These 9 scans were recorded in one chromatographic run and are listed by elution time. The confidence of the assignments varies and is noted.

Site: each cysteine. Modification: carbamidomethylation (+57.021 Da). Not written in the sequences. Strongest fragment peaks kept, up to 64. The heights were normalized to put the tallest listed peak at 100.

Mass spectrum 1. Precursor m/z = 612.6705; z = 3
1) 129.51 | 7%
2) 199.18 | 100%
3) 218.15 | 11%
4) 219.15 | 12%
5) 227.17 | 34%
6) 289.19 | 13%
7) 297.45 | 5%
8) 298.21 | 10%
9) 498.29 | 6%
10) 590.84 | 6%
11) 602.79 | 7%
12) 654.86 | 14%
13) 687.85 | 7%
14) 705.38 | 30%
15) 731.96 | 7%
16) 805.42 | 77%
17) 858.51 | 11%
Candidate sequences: {"IIAETGAGQHGVAAATVAAK": "strong, 90%"}
Ions assigned:
1) 129.51 | 7% = unassigned
2) 199.18 | 100% = a2
3) 218.15 | 11% = y2
4) 219.15 | 12% = unassigned
5) 227.17 | 34% = b2
6) 289.19 | 13% = y3
7) 297.45 | 5% = unassigned
8) 298.21 | 10% = b3
9) 498.29 | 6% = y11^2+
10) 590.84 | 6% = unassigned
11) 602.79 | 7% = unassigned
12) 654.86 | 14% = y15^2+
13) 687.85 | 7% = unassigned
14) 705.38 | 30% = y16^2+
15) 731.96 | 7% = unassigned
16) 805.42 | 77% = y18^2+
17) 858.51 | 11% = y10

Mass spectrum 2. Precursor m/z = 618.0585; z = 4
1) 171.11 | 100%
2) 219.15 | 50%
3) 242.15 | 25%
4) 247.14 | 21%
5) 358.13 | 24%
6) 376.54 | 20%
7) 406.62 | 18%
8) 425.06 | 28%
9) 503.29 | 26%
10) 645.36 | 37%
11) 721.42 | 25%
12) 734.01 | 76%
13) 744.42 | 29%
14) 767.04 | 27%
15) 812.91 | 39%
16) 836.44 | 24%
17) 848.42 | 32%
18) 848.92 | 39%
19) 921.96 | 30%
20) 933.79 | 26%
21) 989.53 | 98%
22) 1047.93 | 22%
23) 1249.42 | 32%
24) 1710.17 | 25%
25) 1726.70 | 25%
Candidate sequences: {"AVVGDNAFAHESGIHQDGFLKEK": "strong, 90%"}
Ions assigned:
1) 171.11 | 100% = b2
2) 219.15 | 50% = unassigned
3) 242.15 | 25% = unassigned
4) 247.14 | 21% = unassigned
5) 358.13 | 24% = int GDNA
6) 376.54 | 20% = unassigned
7) 406.62 | 18% = unassigned
8) 425.06 | 28% = unassigned
9) 503.29 | 26% = unassigned
10) 645.36 | 37% = unassigned
11) 721.42 | 25% = y6
12) 734.01 | 76% = y20^3+
13) 744.42 | 29% = unassigned
14) 767.04 | 27% = y21^3+
15) 812.91 | 39% = y14^2+
16) 836.44 | 24% = y7
17) 848.42 | 32% = y15^2+
18) 848.92 | 39% = y15^2+ isotope
19) 921.96 | 30% = y16^2+
20) 933.79 | 26% = unassigned
21) 989.53 | 98% = unassigned
22) 1047.93 | 22% = unassigned
23) 1249.42 | 32% = unassigned
24) 1710.17 | 25% = unassigned
25) 1726.70 | 25% = unassigned

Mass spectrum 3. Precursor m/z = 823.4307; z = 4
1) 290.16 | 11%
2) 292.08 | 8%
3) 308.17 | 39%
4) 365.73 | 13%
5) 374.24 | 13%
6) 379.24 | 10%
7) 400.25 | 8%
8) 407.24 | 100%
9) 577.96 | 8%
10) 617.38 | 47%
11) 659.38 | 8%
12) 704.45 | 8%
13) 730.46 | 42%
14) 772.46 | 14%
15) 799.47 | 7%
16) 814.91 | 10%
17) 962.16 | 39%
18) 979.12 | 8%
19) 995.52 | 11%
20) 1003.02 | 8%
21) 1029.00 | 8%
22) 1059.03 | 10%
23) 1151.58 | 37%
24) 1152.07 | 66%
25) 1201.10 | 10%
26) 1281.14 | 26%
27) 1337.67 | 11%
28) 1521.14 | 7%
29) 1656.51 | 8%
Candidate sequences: {"HGIVPIICVGETLEEREAGKTNDLVADQVK": "strong, 90%"}
Ions assigned:
1) 290.16 | 11% = b3-H2O
2) 292.08 | 8% = unassigned
3) 308.17 | 39% = b3
4) 365.73 | 13% = b7^2+
5) 374.24 | 13% = y3
6) 379.24 | 10% = a4
7) 400.25 | 8% = unassigned
8) 407.24 | 100% = b4
9) 577.96 | 8% = unassigned
10) 617.38 | 47% = b6
11) 659.38 | 8% = y6
12) 704.45 | 8% = unassigned
13) 730.46 | 42% = b7
14) 772.46 | 14% = y7
15) 799.47 | 7% = unassigned
16) 814.91 | 10% = unassigned
17) 962.16 | 39% = y26^3+
18) 979.12 | 8% = unassigned
19) 995.52 | 11% = unassigned
20) 1003.02 | 8% = unassigned
21) 1029.00 | 8% = unassigned
22) 1059.03 | 10% = unassigned
23) 1151.58 | 37% = y21^2+
24) 1152.07 | 66% = unassigned
25) 1201.10 | 10% = y22^2+
26) 1281.14 | 26% = y23^2+
27) 1337.67 | 11% = y24^2+
28) 1521.14 | 7% = unassigned
29) 1656.51 | 8% = unassigned

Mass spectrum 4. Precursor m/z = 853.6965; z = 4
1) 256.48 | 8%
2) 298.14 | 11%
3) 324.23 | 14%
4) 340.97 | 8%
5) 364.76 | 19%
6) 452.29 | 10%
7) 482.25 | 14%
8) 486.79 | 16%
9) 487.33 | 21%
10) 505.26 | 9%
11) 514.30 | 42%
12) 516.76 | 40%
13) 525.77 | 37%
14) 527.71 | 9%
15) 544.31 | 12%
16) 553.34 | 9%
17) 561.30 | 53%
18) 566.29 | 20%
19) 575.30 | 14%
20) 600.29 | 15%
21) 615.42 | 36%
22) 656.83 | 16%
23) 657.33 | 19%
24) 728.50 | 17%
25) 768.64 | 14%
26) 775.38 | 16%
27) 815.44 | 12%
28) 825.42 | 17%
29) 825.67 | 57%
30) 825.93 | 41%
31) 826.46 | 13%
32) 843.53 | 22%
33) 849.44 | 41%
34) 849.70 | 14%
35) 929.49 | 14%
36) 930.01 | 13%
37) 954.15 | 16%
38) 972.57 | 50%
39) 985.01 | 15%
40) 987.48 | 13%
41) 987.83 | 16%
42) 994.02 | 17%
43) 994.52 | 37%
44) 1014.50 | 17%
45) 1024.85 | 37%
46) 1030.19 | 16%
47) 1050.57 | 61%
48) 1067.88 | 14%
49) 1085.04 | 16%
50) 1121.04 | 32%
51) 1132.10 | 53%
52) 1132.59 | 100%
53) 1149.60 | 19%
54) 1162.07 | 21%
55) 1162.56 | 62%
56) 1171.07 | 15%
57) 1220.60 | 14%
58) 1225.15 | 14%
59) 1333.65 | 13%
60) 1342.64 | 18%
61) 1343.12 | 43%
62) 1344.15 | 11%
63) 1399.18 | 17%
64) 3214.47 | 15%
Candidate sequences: {"LPIQTGHSESVYIEIDRDDATVEDIKNLLK": "very strong, 99%"}
Ions assigned:
1) 256.48 | 8% = unassigned
2) 298.14 | 11% = unassigned
3) 324.23 | 14% = b3
4) 340.97 | 8% = unassigned
5) 364.76 | 19% = y6^2+
6) 452.29 | 10% = b4
7) 482.25 | 14% = b9^2+
8) 486.79 | 16% = y8^2+
9) 487.33 | 21% = y4
10) 505.26 | 9% = unassigned
11) 514.30 | 42% = unassigned
12) 516.76 | 40% = b10-H2O^2+
13) 525.77 | 37% = b10^2+
14) 527.71 | 9% = unassigned
15) 544.31 | 12% = unassigned
16) 553.34 | 9% = b5
17) 561.30 | 53% = unassigned
18) 566.29 | 20% = b11-H2O^2+
19) 575.30 | 14% = b11^2+
20) 600.29 | 15% = unassigned
21) 615.42 | 36% = y5
22) 656.83 | 16% = b12^2+
23) 657.33 | 19% = b12^2+ isotope
24) 728.50 | 17% = y6
25) 768.64 | 14% = unassigned
26) 775.38 | 16% = unassigned
27) 815.44 | 12% = y14^2+
28) 825.42 | 17% = b15-H2O^2+
29) 825.67 | 57% = unassigned
30) 825.93 | 41% = b15-NH3^2+
31) 826.46 | 13% = unassigned
32) 843.53 | 22% = y7
33) 849.44 | 41% = precursor-NH3^4+
34) 849.70 | 14% = unassigned
35) 929.49 | 14% = y16^2+
36) 930.01 | 13% = unassigned
37) 954.15 | 16% = unassigned
38) 972.57 | 50% = y8
39) 985.01 | 15% = y17-H2O^2+
40) 987.48 | 13% = unassigned
41) 987.83 | 16% = unassigned
42) 994.02 | 17% = y17^2+
43) 994.52 | 37% = y17^2+ isotope
44) 1014.50 | 17% = unassigned
45) 1024.85 | 37% = unassigned
46) 1030.19 | 16% = y27^3+
47) 1050.57 | 61% = y18^2+
48) 1067.88 | 14% = y28^3+
49) 1085.04 | 16% = b19^2+
50) 1121.04 | 32% = unassigned
51) 1132.10 | 53% = y19^2+
52) 1132.59 | 100% = y19^2+ isotope
53) 1149.60 | 19% = b11
54) 1162.07 | 21% = b21-H2O^2+
55) 1162.56 | 62% = b21-NH3^2+
56) 1171.07 | 15% = b21^2+
57) 1220.60 | 14% = b22^2+
58) 1225.15 | 14% = y21^2+
59) 1333.65 | 13% = b24-H2O^2+
60) 1342.64 | 18% = b24^2+
61) 1343.12 | 43% = unassigned
62) 1344.15 | 11% = unassigned
63) 1399.18 | 17% = b25^2+
64) 3214.47 | 15% = unassigned

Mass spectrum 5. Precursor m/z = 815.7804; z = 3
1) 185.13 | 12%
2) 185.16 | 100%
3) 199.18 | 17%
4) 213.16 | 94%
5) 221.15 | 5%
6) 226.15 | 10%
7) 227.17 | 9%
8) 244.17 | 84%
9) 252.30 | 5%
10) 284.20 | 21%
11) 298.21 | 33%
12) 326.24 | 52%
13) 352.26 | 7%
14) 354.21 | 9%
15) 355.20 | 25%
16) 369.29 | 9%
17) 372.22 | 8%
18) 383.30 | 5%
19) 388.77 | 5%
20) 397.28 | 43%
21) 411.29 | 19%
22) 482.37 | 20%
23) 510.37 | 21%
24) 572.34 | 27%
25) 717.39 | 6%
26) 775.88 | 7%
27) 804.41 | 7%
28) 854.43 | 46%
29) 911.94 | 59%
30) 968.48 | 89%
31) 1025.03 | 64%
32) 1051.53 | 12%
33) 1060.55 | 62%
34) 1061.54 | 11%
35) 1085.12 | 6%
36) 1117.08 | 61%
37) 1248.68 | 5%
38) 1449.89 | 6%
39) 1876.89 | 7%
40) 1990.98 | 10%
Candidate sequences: {"VLLALIDTGLTREEAYDTVQPK": "strong, 90%"}
Ions assigned:
1) 185.13 | 12% = int LA
2) 185.16 | 100% = a2
3) 199.18 | 17% = int LL-CO
4) 213.16 | 94% = b2
5) 221.15 | 5% = unassigned
6) 226.15 | 10% = y2-H2O
7) 227.17 | 9% = int LL
8) 244.17 | 84% = y2
9) 252.30 | 5% = unassigned
10) 284.20 | 21% = unassigned
11) 298.21 | 33% = int LLA
12) 326.24 | 52% = b3
13) 352.26 | 7% = unassigned
14) 354.21 | 9% = y3-H2O
15) 355.20 | 25% = y3-NH3
16) 369.29 | 9% = a4
17) 372.22 | 8% = y3
18) 383.30 | 5% = unassigned
19) 388.77 | 5% = unassigned
20) 397.28 | 43% = b4
21) 411.29 | 19% = int LLAL
22) 482.37 | 20% = a5
23) 510.37 | 21% = b5
24) 572.34 | 27% = y5
25) 717.39 | 6% = unassigned
26) 775.88 | 7% = unassigned
27) 804.41 | 7% = unassigned
28) 854.43 | 46% = y15^2+
29) 911.94 | 59% = y16^2+
30) 968.48 | 89% = y17^2+
31) 1025.03 | 64% = y18^2+
32) 1051.53 | 12% = y19-H2O^2+
33) 1060.55 | 62% = y19^2+
34) 1061.54 | 11% = unassigned
35) 1085.12 | 6% = unassigned
36) 1117.08 | 61% = y20^2+
37) 1248.68 | 5% = unassigned
38) 1449.89 | 6% = unassigned
39) 1876.89 | 7% = unassigned
40) 1990.98 | 10% = unassigned

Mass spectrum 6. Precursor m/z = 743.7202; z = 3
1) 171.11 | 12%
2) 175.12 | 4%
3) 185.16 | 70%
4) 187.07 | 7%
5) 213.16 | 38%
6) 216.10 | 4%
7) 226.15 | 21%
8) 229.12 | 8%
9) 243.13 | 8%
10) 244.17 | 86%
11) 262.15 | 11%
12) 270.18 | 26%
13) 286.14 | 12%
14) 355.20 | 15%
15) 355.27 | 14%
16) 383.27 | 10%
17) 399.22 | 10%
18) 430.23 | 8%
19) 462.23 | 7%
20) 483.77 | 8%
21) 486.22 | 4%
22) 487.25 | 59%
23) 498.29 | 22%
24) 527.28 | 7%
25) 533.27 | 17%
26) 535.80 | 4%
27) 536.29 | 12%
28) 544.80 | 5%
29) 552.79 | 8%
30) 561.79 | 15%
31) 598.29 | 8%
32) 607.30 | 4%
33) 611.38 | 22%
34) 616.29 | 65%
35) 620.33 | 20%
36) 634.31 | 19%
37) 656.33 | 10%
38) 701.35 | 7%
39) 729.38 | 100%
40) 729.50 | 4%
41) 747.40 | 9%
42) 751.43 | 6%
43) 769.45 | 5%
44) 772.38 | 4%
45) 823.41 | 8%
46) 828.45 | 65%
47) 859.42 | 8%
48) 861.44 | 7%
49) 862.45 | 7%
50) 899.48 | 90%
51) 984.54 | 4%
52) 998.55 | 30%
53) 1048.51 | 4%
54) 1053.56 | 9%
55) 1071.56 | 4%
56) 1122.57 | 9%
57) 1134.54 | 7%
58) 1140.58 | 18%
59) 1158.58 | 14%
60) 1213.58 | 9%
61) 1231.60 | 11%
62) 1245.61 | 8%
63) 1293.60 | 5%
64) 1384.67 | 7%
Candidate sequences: {"VIGIDLGTTNSCVAVLEGGEPK": "very strong, 99%"}
Ions assigned:
1) 171.11 | 12% = int IG
2) 175.12 | 4% = unassigned
3) 185.16 | 70% = a2
4) 187.07 | 7% = int EG
5) 213.16 | 38% = b2
6) 216.10 | 4% = int TN
7) 226.15 | 21% = y2-H2O
8) 229.12 | 8% = int ID
9) 243.13 | 8% = unassigned
10) 244.17 | 86% = y2
11) 262.15 | 11% = unassigned
12) 270.18 | 26% = b3
13) 286.14 | 12% = int GID
14) 355.20 | 15% = y3-H2O
15) 355.27 | 14% = a4
16) 383.27 | 10% = b4
17) 399.22 | 10% = int IGID
18) 430.23 | 8% = y4
19) 462.23 | 7% = unassigned
20) 483.77 | 8% = unassigned
21) 486.22 | 4% = unassigned
22) 487.25 | 59% = y5
23) 498.29 | 22% = b5
24) 527.28 | 7% = unassigned
25) 533.27 | 17% = unassigned
26) 535.80 | 4% = unassigned
27) 536.29 | 12% = unassigned
28) 544.80 | 5% = unassigned
29) 552.79 | 8% = unassigned
30) 561.79 | 15% = unassigned
31) 598.29 | 8% = y6-H2O
32) 607.30 | 4% = unassigned
33) 611.38 | 22% = b6
34) 616.29 | 65% = y6
35) 620.33 | 20% = unassigned
36) 634.31 | 19% = unassigned
37) 656.33 | 10% = unassigned
38) 701.35 | 7% = unassigned
39) 729.38 | 100% = y7
40) 729.50 | 4% = unassigned
41) 747.40 | 9% = unassigned
42) 751.43 | 6% = b8-H2O
43) 769.45 | 5% = b8
44) 772.38 | 4% = unassigned
45) 823.41 | 8% = unassigned
46) 828.45 | 65% = y8
47) 859.42 | 8% = unassigned
48) 861.44 | 7% = unassigned
49) 862.45 | 7% = unassigned
50) 899.48 | 90% = y9
51) 984.54 | 4% = b10
52) 998.55 | 30% = y10
53) 1048.51 | 4% = unassigned
54) 1053.56 | 9% = b11-H2O
55) 1071.56 | 4% = b11
56) 1122.57 | 9% = unassigned
57) 1134.54 | 7% = unassigned
58) 1140.58 | 18% = y11-H2O
59) 1158.58 | 14% = y11
60) 1213.58 | 9% = b12-H2O
61) 1231.60 | 11% = b12
62) 1245.61 | 8% = y12
63) 1293.60 | 5% = unassigned
64) 1384.67 | 7% = b14-NH3
Another precursor seems to contribute: LEHTINNLSASGENLTAAESR/3 at m/z 743.04, with y1 175.12, b2 243.13, y2 262.15, y4 462.23, y5 533.27, y6 634.31, y7 747.40, y8 861.44, y11 1134.54

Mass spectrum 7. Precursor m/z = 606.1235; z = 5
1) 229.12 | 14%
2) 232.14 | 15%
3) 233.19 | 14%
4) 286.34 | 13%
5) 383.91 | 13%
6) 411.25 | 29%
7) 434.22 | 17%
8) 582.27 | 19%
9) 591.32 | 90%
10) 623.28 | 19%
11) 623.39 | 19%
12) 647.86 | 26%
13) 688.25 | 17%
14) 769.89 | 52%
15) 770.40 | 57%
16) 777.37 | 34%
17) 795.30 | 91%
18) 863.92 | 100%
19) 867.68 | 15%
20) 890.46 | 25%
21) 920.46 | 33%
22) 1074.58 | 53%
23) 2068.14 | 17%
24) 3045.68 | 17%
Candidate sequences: {"YKELQDIIAILGMDELGEEDKLVVHR": "strong, 90%"}
Ions assigned:
1) 229.12 | 14% = int DI
2) 232.14 | 15% = unassigned
3) 233.19 | 14% = unassigned
4) 286.34 | 13% = unassigned
5) 383.91 | 13% = unassigned
6) 411.25 | 29% = y3
7) 434.22 | 17% = unassigned
8) 582.27 | 19% = unassigned
9) 591.32 | 90% = y10^2+
10) 623.28 | 19% = unassigned
11) 623.39 | 19% = y5
12) 647.86 | 26% = y11^2+
13) 688.25 | 17% = unassigned
14) 769.89 | 52% = y13^2+
15) 770.40 | 57% = y13^2+ isotope
16) 777.37 | 34% = b6
17) 795.30 | 91% = unassigned
18) 863.92 | 100% = y15^2+
19) 867.68 | 15% = unassigned
20) 890.46 | 25% = b7
21) 920.46 | 33% = y16^2+
22) 1074.58 | 53% = b9
23) 2068.14 | 17% = unassigned
24) 3045.68 | 17% = unassigned

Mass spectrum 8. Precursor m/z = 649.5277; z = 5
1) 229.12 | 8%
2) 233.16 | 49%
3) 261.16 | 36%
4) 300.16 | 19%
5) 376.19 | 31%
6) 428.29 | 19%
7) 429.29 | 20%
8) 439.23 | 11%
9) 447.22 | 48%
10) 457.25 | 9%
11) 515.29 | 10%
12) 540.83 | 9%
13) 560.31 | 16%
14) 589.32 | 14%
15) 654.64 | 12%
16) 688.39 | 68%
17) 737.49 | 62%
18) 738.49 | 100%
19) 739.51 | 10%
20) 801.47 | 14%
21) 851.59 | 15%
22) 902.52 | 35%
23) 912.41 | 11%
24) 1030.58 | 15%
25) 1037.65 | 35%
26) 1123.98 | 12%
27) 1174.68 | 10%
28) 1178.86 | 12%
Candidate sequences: {"GLNTAVGDEGGFAPNLGSNEEALQTIVEAIEK": "weak, 60%", "none of these": "weak, 40%"}
Ions assigned:
1) 229.12 | 8% = unassigned
2) 233.16 | 49% = unassigned
3) 261.16 | 36% = unassigned
4) 300.16 | 19% = int VEA
5) 376.19 | 31% = unassigned
6) 428.29 | 19% = unassigned
7) 429.29 | 20% = unassigned
8) 439.23 | 11% = b5-H2O
9) 447.22 | 48% = unassigned
10) 457.25 | 9% = b5
11) 515.29 | 10% = unassigned
12) 540.83 | 9% = unassigned
13) 560.31 | 16% = unassigned
14) 589.32 | 14% = y5
15) 654.64 | 12% = unassigned
16) 688.39 | 68% = y6
17) 737.49 | 62% = unassigned
18) 738.49 | 100% = unassigned
19) 739.51 | 10% = unassigned
20) 801.47 | 14% = y7
21) 851.59 | 15% = unassigned
22) 902.52 | 35% = y8
23) 912.41 | 11% = unassigned
24) 1030.58 | 15% = y9
25) 1037.65 | 35% = unassigned
26) 1123.98 | 12% = unassigned
27) 1174.68 | 10% = unassigned
28) 1178.86 | 12% = unassigned

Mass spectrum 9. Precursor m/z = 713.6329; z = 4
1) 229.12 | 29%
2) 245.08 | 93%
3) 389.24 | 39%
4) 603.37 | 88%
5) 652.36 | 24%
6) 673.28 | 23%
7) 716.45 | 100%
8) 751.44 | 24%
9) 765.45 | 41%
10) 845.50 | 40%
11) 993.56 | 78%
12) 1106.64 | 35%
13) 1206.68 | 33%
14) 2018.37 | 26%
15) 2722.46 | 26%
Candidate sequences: {"IPLEQLAVELVIDEADEEELTILEK": "strong, 90%"}
Ions assigned:
1) 229.12 | 29% = int VE
2) 245.08 | 93% = int DE
3) 389.24 | 39% = y3
4) 603.37 | 88% = y5
5) 652.36 | 24% = unassigned
6) 673.28 | 23% = unassigned
7) 716.45 | 100% = y6
8) 751.44 | 24% = unassigned
9) 765.45 | 41% = b7
10) 845.50 | 40% = y7
11) 993.56 | 78% = b9
12) 1106.64 | 35% = b10
13) 1206.68 | 33% = unassigned
14) 2018.37 | 26% = unassigned
15) 2722.46 | 26% = unassigned

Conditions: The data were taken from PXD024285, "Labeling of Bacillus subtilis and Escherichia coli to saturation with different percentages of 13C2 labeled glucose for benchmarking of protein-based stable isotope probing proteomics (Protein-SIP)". The study's record names Escherichia coli and Bacillus subtilis subsp. subtilis 6051-HGW. Sample details: strain: ATCC 6051; material: cells; medium: Bacillus minimal medium with glucose; treatment: glucose-2-13C labeling; dose: 0% 13C2 glucose (natural abundance). Proteins were cut into peptides with trypsin. Fragment spectra were generated by HCD and measured on Q Exactive Plus.